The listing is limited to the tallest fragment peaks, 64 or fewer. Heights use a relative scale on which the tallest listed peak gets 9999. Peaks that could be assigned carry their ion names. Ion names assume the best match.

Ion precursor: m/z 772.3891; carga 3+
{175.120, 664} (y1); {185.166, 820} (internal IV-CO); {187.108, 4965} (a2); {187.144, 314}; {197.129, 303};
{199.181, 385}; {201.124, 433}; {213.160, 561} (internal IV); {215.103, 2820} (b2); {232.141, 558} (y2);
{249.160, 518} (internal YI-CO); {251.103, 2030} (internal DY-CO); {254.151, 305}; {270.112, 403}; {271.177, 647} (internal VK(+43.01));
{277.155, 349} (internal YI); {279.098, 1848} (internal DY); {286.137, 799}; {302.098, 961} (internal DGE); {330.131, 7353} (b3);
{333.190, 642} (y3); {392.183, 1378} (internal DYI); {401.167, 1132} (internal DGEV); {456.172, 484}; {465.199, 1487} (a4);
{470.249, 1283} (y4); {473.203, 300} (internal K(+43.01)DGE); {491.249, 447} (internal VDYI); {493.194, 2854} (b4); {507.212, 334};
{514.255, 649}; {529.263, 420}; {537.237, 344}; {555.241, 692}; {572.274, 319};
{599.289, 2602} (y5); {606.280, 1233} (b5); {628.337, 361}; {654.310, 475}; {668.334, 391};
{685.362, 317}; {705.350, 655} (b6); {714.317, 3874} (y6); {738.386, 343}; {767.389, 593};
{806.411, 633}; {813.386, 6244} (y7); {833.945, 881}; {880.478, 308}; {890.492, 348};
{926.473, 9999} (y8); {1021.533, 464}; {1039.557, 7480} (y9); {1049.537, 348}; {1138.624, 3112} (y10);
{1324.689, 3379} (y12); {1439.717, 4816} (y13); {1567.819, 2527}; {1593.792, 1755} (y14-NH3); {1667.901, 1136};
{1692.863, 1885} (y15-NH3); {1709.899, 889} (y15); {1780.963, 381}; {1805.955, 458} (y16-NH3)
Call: DVDYIVK(+43.01)DGEVIIVDEHTGR (prob. 90%)
Mods: carbamylation on K7 | Formula: C100H159N27O36 | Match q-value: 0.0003 | Organism: Enterobacter cloacae

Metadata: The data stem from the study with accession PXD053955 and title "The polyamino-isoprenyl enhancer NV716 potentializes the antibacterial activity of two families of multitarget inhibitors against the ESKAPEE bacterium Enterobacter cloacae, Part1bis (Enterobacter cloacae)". The specimen is from Enterobacter cloacae. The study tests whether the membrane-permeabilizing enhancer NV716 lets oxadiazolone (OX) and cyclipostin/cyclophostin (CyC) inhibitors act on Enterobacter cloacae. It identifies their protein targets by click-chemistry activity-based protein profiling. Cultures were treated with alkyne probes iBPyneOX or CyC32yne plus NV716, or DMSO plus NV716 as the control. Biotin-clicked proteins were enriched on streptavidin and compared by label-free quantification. Recorded for this sample: strain: ATCC 23355; material: cell lysate; extract: streptavidin enrichment of click-labelled proteins. The digest was prepared with trypsin. The spectra were recorded on Q Exactive Plus. The peak lists were processed by MaxQuant, which moves fragments of known charge to their 1+ m/z.